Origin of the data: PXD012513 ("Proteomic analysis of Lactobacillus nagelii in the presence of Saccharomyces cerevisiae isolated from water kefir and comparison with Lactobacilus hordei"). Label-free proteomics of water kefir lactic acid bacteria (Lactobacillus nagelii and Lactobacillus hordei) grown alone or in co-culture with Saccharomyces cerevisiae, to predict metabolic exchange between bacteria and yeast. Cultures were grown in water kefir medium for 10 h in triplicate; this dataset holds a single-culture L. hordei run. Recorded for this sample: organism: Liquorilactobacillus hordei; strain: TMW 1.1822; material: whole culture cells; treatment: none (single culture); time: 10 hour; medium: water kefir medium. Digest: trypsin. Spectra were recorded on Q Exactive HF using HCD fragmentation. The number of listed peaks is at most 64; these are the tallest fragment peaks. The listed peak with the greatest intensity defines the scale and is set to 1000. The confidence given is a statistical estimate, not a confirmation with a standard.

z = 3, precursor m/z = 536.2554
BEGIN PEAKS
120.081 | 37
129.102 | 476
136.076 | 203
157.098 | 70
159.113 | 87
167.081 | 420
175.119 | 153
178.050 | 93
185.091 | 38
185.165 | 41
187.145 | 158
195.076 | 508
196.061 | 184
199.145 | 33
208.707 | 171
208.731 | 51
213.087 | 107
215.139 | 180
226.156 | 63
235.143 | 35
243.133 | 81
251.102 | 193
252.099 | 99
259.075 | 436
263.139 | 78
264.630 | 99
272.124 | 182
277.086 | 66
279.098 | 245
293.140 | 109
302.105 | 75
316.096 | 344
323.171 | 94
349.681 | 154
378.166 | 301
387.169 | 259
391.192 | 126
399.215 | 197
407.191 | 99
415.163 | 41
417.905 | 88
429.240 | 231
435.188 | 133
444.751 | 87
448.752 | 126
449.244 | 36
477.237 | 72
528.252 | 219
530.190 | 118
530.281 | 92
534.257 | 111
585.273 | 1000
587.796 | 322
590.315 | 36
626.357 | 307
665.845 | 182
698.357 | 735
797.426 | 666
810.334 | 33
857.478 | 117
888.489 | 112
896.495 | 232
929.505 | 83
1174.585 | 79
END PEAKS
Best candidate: EM(+15.99)GVDYVVIGHSER - secure, 99%
Modifications: oxidation on M2
Calculated monoisotopic mass: 1605.7457 Da
Explained intensity: 66%
Cleavages seen: 10 of 13
Protein match: Triosephosphate isomerase (tpiA, A0A3S6QSM0)
Residues: 85-98
Species: Liquorilactobacillus hordei
Neutral mass: 1605.744 Da
Peak labels: {"int(GV-CO)": 129.10, "imm(Y)": 136.08, "int(GV)": 157.10, "y_1": 175.12, "int(VV)": 199.15, "b_2-CH4SO": 213.09, "int(YV-CO)": 235.14, "int(DY-CO)": 251.10, "b_2-H2O": 259.08, "int(YV)": 263.14, "y_4++": 264.63, "int(GVD)": 272.12, "b_2": 277.09, "int(DY)": 279.10, "y_5++": 293.14, "b_3-H2O": 316.10, "y_6++": 349.68, "int(VDY)": 378.17, "y_3": 391.19, "y_7++": 399.22, "b_4-H2O": 415.16, "int(GVDY)": 435.19, "y_8++": 448.75, "int(VDYV)": 477.24, "y_4": 528.25, "b_5-H2O": 530.19, "y_9++": 530.28, "y_5": 585.27, "y_10++": 587.80, "y_12++": 665.85, "y_6": 698.36, "y_7": 797.43, "b_7": 810.33, "y_8": 896.50, "y_10": 1174.59}